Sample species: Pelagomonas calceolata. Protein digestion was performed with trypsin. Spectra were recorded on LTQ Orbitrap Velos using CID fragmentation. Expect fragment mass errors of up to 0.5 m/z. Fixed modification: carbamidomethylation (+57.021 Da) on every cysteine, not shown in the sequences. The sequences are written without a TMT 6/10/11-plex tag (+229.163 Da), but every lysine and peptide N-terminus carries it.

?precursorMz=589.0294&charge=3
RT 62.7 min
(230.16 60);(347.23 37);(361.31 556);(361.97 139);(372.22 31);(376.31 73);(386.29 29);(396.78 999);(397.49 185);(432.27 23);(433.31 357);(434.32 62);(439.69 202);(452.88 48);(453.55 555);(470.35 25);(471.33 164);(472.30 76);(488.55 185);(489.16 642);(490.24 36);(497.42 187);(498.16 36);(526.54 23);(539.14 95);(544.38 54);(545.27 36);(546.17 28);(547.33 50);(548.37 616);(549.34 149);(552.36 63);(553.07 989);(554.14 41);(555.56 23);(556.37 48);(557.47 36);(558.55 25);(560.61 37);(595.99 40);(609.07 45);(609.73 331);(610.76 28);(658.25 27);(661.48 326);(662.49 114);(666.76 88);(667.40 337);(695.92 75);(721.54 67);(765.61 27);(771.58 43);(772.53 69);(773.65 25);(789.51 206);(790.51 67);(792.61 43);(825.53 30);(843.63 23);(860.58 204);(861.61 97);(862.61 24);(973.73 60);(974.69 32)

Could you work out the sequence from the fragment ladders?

For the precursor at m/z 589.0294 in charge state 3+, the neutral mass is 1764.066 Da.

y ladder (C-terminus first), start = water + proton (19.018):
y1 376.31: +357.29 = K(+229.16)
y2 433.31: +57.00 = G
y3 548.37: +115.06 = D
y4 661.48: +113.11 = L/I
y5 789.51: +128.03 = Q
y6 860.58: +71.07 = A
y7 973.73: +113.15 = L/I
Going from the last y ion to the whole peptide (MH+): 791.34 = a gap, left open

Reading from the N-terminal end, the b series starts at a proton (1.007):
b2 372.22: +371.21 = possibly A + A, after taking off the terminal +229.16
b3 471.33: +99.11 = V
b5 721.54: +250.21 = a gap that could be H + L/I, or S + Y
b6 792.61: +71.07 = A

Partial sequence: {371.21}V{250.21}ALAQLDGK. L = Leu or Ile.

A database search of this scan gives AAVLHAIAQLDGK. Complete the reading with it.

(tmt)-AA accounts for the 371.21 gap (calc. 371.237).
LH accounts for the 250.21 gap (calc. 250.143).
Total: 1764.066 Da calculated, 1764.066 Da from the precursor.

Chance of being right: 0.99
Assigned peaks: 361.31 = b5++, 372.22 = b2+, 376.31 = y1+, 396.78 = b6++, 433.31 = y2+, 434.32 = y2+ iso1, 453.55 = b7++, 471.33 = b3+, 489.16 = b8++ or y12+++, 548.37 = y3+, 549.34 = y3+ iso1, 553.07 = b9++, 609.73 = b10++, 661.48 = y4+, 662.49 = y4+ iso1, 666.76 = b11++, 721.54 = b5+, 771.58 = y5-H2O+, 789.51 = y5+, 790.51 = y5+ iso1, 792.61 = b6+, 860.58 = y6+, 861.61 = y6+ iso1, 973.73 = y7+, 974.69 = y7+ iso1